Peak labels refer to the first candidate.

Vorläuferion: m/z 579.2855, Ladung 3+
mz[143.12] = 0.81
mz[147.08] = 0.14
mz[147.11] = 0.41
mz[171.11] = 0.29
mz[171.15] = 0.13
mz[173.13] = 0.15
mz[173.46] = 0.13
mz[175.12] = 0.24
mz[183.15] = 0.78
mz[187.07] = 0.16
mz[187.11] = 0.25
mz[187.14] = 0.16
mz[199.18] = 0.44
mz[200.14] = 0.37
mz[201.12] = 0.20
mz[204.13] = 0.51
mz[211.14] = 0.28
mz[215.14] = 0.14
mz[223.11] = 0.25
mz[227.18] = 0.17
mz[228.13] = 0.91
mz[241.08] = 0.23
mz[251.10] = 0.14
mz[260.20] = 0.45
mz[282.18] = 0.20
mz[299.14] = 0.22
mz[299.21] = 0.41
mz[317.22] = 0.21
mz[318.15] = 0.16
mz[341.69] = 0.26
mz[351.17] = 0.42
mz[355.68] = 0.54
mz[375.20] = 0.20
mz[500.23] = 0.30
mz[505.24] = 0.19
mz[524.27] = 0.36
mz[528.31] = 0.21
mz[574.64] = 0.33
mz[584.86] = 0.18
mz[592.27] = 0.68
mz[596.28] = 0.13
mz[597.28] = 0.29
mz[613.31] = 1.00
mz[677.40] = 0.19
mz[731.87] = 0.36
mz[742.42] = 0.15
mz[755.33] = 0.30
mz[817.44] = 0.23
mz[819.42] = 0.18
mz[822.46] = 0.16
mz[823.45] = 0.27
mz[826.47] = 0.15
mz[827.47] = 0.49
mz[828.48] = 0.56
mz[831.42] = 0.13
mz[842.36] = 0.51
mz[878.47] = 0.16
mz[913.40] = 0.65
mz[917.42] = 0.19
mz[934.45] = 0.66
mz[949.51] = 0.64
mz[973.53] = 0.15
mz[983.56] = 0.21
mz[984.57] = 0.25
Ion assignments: 175.12 y_1, 505.24 y_4, 592.27 y_5, 755.33 y_6, 842.36 y_7, 913.40 y_8, 500.23 b_5, 613.31 b_6, 355.68 b_7^2, 823.45 b_8, 282.18 int PIA
Best candidate: AGHAYIPIASYSNSER
Conf.: firm, 99%
Other contenders: none in contention
Mods: none
Formula: C76H114N22O25
Theoretical neutral mass: 1734.8325 Da
Mass error: +1.2 ppm
Bond coverage: 9 of 15
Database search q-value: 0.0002
Measured neutral mass: 1734.835 Da
Order taken from the database: A1-Y5, N13-E15

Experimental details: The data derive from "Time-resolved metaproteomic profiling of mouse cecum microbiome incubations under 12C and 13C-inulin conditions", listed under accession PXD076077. Protease: trypsin. The peptide ions were fragmented by HCD; the mass spectrometer was Orbitrap Fusion.